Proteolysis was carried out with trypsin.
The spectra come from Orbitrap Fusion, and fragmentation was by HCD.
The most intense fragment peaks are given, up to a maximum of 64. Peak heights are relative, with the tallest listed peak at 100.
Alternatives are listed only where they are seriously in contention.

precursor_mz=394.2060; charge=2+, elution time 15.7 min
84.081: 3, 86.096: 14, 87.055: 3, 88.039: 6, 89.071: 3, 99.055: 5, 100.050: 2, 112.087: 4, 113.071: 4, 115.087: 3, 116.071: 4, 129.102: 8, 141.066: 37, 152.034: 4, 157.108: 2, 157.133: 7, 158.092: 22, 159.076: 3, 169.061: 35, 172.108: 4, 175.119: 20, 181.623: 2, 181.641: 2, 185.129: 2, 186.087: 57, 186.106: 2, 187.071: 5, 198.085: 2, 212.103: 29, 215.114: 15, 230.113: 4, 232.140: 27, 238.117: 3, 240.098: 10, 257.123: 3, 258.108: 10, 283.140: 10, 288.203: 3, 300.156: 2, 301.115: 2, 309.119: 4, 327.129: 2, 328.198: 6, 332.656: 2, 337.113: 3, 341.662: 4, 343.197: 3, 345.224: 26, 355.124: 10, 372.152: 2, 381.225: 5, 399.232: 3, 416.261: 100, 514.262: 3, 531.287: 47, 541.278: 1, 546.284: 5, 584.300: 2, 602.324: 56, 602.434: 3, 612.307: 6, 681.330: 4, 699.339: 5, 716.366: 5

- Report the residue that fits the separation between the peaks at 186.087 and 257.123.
  The gap equals 71.036 and corresponds to alanine (A), which has a residue mass of 71.037.

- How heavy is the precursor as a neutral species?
  By the relation M = (m/z − 1.00728) × 2, M is 786.397 Da.

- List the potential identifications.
  ANADAIGR
ID confidence: 99%
Also possible: none close

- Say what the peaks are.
  Imm-L/I = 86.10, Imm-N = 87.06, Imm-D = 88.04, Imm-R-NH3 = 112.09, y1-H2O = 157.11, AI-CO internal = 157.13, a2 = 158.09, AD-CO internal = 159.08, b2-NH3 = 169.06, y1 = 175.12, AI internal = 185.13, b2 = 186.09, AD internal = 187.07, y2-NH3 = 215.11, y2 = 232.14, b3-NH3 = 240.10, b3 = 257.12, ADA internal = 258.11, DAI internal = 300.16, NAD internal = 301.12, y3-NH3 = 328.20, y3 = 345.22, b4-NH3 = 355.12, b4 = 372.15, y4-NH3 = 399.23, y4 = 416.26, y5-NH3 = 514.26, y5 = 531.29, y6 = 602.32, y7-NH3 = 699.34, y7 = 716.37

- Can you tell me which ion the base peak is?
  m/z 416.261 is assigned as y4, that is, the last 4 residues (AIGR), charge 1+.

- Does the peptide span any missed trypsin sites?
  Count: 0.

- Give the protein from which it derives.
  Ribulose bisphosphate carboxylase/oxygenase activase, chloroplastic (RCA, P10896), residues 425 to 432 (other genes whose proteins hold it: 1).

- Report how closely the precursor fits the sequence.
  Error -1.2 ppm vs. calculated m/z 394.2065.